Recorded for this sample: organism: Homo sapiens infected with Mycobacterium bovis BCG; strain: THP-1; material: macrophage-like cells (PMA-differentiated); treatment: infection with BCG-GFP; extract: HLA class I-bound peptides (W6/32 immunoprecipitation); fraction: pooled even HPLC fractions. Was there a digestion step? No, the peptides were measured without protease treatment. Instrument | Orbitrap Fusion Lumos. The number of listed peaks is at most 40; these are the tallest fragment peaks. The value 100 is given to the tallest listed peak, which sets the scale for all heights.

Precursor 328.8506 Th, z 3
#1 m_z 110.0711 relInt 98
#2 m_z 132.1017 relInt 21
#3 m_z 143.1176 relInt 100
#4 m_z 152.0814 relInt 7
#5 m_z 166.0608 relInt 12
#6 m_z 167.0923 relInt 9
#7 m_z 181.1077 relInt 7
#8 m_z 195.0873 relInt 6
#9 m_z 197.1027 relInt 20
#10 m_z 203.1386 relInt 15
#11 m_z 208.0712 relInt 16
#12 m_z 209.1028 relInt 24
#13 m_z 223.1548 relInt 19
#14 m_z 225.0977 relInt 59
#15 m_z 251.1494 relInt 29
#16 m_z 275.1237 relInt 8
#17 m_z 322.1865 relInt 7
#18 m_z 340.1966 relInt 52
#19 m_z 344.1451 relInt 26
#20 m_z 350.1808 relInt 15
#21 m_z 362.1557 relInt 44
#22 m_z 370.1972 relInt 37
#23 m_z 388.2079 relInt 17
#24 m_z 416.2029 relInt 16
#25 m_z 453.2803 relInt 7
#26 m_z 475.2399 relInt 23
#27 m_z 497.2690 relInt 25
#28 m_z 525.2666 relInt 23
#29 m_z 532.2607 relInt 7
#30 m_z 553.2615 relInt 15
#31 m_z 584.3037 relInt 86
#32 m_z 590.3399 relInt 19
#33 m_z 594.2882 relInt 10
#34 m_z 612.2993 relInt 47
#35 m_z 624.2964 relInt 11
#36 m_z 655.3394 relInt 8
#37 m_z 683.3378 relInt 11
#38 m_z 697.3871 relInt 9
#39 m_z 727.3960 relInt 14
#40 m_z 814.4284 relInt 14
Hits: {"GLSHHIHAL": "secure"}
Elemental formula: C44H69N15O11 | Monoisotopic mass: 983.5301 Da | Precursor error: -0.1 ppm | Explained intensity: 49% | Cleavages seen: 7 of 8 | Precursor neutral mass: 983.530 Da
Interpreted peaks: imm H 110.0711 | y1 132.1017 | a2 143.1176 | y2 203.1386 | y3-H2O 322.1865 | y3 340.1966 | internal SHH-H2O 344.1451 | internal SHH 362.1557 | internal HHI 388.2079 | y4 453.2803 | internal LSHH 475.2399 | internal HHIH 525.2666 | b5 532.2607 | y5 590.3399 | y6 727.3960 | y7 814.4284